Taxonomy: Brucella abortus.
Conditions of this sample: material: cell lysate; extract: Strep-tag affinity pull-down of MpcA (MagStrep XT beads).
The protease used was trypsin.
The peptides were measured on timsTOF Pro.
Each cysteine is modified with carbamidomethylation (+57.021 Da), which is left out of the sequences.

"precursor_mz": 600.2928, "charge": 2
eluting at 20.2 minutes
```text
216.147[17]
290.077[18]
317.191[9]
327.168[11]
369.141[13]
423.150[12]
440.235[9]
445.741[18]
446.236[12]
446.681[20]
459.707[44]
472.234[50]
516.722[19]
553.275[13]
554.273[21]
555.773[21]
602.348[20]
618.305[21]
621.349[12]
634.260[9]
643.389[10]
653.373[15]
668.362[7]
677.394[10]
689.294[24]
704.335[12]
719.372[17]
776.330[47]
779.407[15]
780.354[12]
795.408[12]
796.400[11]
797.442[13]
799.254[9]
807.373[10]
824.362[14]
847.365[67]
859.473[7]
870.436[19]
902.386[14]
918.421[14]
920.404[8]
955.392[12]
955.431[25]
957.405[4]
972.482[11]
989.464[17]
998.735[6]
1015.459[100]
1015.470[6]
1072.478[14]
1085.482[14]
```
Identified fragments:
ion	m/z
y5	689.29
y6 +S	776.33
y7 +A	847.37
y8 +A	918.42
y8^2+	459.71
y9 +P	1015.46
y10-18^2+	555.77
int. PAAS	327.17
Top candidate: AIPAASFDDHR
Certainty: firm, 99%
Mods: none
Formula: C52H78N16O17
Calculated monoisotopic mass: 1198.5731 Da
Intensity explained: 35%
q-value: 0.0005
Protein's organism: Brucella abortus
Precursor neutral mass: 1198.571 Da
Residues whose order the peaks leave open: A1-I2, F7-R11